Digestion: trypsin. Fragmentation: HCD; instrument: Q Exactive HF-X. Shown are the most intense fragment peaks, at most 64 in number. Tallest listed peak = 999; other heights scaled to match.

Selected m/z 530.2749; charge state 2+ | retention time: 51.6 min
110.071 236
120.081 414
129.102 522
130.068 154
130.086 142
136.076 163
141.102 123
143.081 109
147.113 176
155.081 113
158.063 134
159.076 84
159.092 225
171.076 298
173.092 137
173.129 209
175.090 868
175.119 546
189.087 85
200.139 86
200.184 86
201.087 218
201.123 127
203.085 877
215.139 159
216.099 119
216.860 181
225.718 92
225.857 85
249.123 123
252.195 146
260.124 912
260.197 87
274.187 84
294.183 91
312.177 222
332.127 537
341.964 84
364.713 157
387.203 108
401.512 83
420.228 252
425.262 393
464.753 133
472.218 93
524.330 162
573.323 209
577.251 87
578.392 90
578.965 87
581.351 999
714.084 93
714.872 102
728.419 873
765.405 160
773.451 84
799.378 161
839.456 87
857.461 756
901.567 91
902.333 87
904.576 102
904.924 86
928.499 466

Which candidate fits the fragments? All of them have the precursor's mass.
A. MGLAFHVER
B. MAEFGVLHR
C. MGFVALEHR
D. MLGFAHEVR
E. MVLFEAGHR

Candidate B: MAEFGVLHR.

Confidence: 99%
Peak labels: 175.119 (y1+), 312.177 (y2+), 425.262 (y3+), 524.330 (y4+), 581.351 (y5+), 728.419 (y6+), 364.713 (y6++), 857.461 (y7+), 928.499 (y8+), 464.753 (y8++), 203.085 (b2+), 332.127 (b3+), 839.456 (y7-H2O+), 420.228 (y7-H2O++), 175.090 (a2+), 173.092 (int AE-CO), 201.087 (int AE), 110.071 (imm(H)), 120.081 (imm(F))